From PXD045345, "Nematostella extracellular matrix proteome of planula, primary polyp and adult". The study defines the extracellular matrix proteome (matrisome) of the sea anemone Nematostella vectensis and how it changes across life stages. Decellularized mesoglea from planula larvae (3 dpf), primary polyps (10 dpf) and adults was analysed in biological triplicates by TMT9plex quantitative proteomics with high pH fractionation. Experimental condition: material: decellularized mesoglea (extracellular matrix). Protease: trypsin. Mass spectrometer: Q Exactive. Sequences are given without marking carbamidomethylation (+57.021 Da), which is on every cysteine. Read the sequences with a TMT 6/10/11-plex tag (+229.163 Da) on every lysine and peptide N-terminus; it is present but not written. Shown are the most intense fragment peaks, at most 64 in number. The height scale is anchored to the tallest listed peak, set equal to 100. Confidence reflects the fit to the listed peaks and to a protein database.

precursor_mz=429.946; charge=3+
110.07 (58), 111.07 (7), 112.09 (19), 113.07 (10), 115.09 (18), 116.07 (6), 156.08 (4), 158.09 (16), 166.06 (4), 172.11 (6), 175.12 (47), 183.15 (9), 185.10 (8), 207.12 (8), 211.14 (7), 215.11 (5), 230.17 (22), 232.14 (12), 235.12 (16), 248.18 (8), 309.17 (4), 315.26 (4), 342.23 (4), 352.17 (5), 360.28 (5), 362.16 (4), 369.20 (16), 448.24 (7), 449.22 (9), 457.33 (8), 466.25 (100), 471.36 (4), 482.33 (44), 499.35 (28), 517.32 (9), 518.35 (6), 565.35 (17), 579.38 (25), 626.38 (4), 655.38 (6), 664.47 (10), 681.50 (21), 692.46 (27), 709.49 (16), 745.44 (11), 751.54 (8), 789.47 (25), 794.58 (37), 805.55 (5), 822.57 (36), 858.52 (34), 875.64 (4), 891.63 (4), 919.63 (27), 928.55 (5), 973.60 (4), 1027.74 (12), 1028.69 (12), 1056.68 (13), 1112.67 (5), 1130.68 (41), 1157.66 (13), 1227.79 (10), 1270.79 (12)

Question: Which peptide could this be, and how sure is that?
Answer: LRPLLPHGR
Match confidence: 99%
Could also be: none found

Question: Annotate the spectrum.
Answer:
m/z 110.07: H immonium
m/z 111.07: H immonium 13C
m/z 112.09: R-NH3 immonium
m/z 158.09: y1-NH3
m/z 175.12: y1
m/z 183.15: internal PL-CO
m/z 185.10: y3++
m/z 207.12: internal PH-CO
m/z 211.14: internal PL
m/z 215.11: y2-NH3
m/z 230.17: tag ion
m/z 232.14: y2
m/z 235.12: internal PH
m/z 315.26: a1
m/z 352.17: y3-NH3
m/z 369.20: y3
m/z 448.24: y4-H2O
m/z 449.22: y4-NH3
m/z 466.25: y4
m/z 471.36: a2
m/z 482.33: b2-NH3
m/z 499.35: b2
m/z 579.38: b3-NH3
m/z 681.50: a4
m/z 692.46: b4-NH3
m/z 709.49: b4
m/z 789.47: y7
m/z 794.58: a5
m/z 805.55: b5-NH3
m/z 822.57: b5
m/z 891.63: a6
m/z 919.63: b6
m/z 928.55: y8-NH3
m/z 1028.69: a7
m/z 1056.68: b7

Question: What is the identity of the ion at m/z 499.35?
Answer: The ion b2 accounts for m/z 499.35: the first 2 residues (LR), charge 1+.

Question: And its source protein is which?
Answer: VWFA domain-containing protein (NEMVEDRAFT_v1g207953, A7S7E3), residues 3281 to 3289.

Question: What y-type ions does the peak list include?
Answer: y1, y2, y3, y4 and y7.